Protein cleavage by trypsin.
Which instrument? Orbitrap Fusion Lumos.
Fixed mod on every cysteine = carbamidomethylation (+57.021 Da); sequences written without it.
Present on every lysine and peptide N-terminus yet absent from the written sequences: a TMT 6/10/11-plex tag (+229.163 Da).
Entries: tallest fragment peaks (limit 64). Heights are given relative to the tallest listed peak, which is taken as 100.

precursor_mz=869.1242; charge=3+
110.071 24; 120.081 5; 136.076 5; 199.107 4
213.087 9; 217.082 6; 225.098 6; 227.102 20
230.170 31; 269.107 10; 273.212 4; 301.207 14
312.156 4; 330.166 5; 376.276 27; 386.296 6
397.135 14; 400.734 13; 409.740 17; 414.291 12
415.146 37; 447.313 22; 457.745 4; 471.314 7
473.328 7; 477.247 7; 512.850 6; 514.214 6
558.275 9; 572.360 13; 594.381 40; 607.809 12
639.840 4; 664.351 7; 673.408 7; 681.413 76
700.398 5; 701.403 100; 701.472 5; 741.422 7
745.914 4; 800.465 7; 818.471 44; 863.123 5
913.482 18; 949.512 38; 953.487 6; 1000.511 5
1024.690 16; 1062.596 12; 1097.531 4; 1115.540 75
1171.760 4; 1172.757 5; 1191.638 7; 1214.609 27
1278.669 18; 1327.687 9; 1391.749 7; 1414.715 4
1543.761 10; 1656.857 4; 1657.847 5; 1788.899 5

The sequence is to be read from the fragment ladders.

The precursor is at m/z 869.1242, its charge is 3+, and its neutral mass is 2604.351 Da.

The y series is read from the C-terminus and starts from water plus a proton (19.018):
y1 376.276: +357.258 = K(+229.16)
y2 447.313: +71.037 = A
y3 594.381: +147.068 = F
y4 681.413: +87.032 = S
y5 818.471: +137.058 = H
y6 949.512: +131.041 = M
y7 1062.596: +113.084 = L/I
y8 1191.638: +129.042 = E
y9 1278.669: +87.031 = S
y10 1391.749: +113.080 = L/I
Last y ion to whole peptide (MH+): 1213.61 = a stretch of undetermined residues

For the b series, read from the N-terminus and start from a proton (1.007):
b1 301.207: +300.200 = A with the terminal +229.16
b2 414.291: +113.084 = L/I
b3 471.314: +57.023 = G
b4 572.360: +101.046 = T
b5 701.403: +129.043 = E
b7 913.482: +212.079 = a gap that may be D + P (this step gives no order)
b8 1000.511: +87.029 = S
b9 1115.540: +115.029 = D
b10 1214.609: +99.069 = V
b11 1327.687: +113.078 = L/I
b12 1414.715: +87.028 = S
b13 1543.761: +129.046 = E
b14 1656.857: +113.096 = L/I

Combined: ALGTE(212.079 Da)SDVLSELMHSFAK. These steps give only the mass of each gap. Each L may be isoleucine.

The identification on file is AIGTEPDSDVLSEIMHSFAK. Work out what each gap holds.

PD accounts for the 212.079 gap (calc. 212.080).
Whole peptide: calculated 2604.351 Da, measured 2604.351.

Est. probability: 99%
Fragment matches:
- 110.071: imm(H)
- 120.081: imm(F)
- 199.107: internal-EP-CO
- 213.087: internal-PD
- 217.082: internal-SE
- 225.098: internal-HS
- 227.102: internal-EP
- 230.170: tag ion
- 269.107: internal-MH
- 273.212: a1
- 301.207: b1
- 312.156: internal-LSE-H2O
- 330.166: internal-LSE
- 376.276: y1
- 386.296: a2
- 400.734: y5-H2O^2+
- 409.740: y5^2+
- 414.291: b2
- 415.146: internal-PDSD
- 447.313: y2
- 471.314: b3
- 514.214: internal-PDSDV
- 572.360: b4
- 594.381: y3
- 639.840: y9^2+
- 673.408: a5
- 681.413: y4
- 701.403: b5
- 745.914: y11^2+
- 800.465: y5-H2O
- 818.471: y5
- 863.123: p-H2O^3+
- 913.482: b7
- 949.512: y6
- 1000.511: b8
- 1062.596: y7
- 1097.531: b9-H2O
- 1115.540: b9
- 1191.638: y8
- 1214.609: b10
- 1278.669: y9
- 1327.687: b11
- 1391.749: y10
- 1414.715: b12
- 1543.761: b13
- 1656.857: b14
- 1657.847: b14 13C